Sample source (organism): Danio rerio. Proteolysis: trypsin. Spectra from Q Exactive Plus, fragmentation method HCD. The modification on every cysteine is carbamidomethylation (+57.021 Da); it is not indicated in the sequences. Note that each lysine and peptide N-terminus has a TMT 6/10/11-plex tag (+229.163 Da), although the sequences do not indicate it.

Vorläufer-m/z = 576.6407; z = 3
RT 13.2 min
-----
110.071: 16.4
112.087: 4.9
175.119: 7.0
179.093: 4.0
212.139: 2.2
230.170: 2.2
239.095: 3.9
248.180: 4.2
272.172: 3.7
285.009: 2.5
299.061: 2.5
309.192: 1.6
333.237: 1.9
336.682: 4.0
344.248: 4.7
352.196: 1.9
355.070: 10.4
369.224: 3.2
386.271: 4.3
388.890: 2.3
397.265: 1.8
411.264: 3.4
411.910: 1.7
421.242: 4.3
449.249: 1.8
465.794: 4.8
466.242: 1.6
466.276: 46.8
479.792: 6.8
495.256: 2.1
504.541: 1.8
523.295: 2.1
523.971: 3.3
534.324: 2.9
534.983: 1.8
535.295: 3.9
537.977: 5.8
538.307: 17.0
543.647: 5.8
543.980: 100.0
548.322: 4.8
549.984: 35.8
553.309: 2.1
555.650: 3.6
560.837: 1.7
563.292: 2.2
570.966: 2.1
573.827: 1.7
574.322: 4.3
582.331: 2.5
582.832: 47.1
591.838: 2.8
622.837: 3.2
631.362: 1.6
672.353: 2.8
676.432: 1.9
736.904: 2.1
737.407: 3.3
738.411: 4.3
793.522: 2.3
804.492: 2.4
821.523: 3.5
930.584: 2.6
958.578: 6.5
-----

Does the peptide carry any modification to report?
Yes, the peptide has phosphorylation on S8.

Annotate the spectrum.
{"175.119": "y1+ +R", "272.172": "y2+ +P", "369.224": "y3+ +P", "466.276": "y4+ +P", "386.271": "b1+ +R", "821.523": "b5+", "411.264": "b5++", "958.578": "b6+ +H", "479.792": "b6++", "548.322": "b7++ +H", "352.196": "y3-NH3+", "449.249": "y4-NH3+", "535.295": "y5-H3PO4+", "672.353": "y6-H3PO4+", "336.682": "y6-H3PO4++", "622.837": "y11-H3PO4++", "676.432": "b4-NH3+", "804.492": "b5-NH3+", "582.832": "b8-H3PO4++", "631.362": "b9-H3PO4++", "793.522": "a5+", "930.584": "a6+", "543.980": "prec-H3PO4+++", "570.966": "prec-NH3+++", "110.071": "Imm-H", "112.087": "Imm-R-NH3", "230.170": "whole tag"}

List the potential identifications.
1. RPPLQHHS[Phospho]PPPR (confidence 0.99)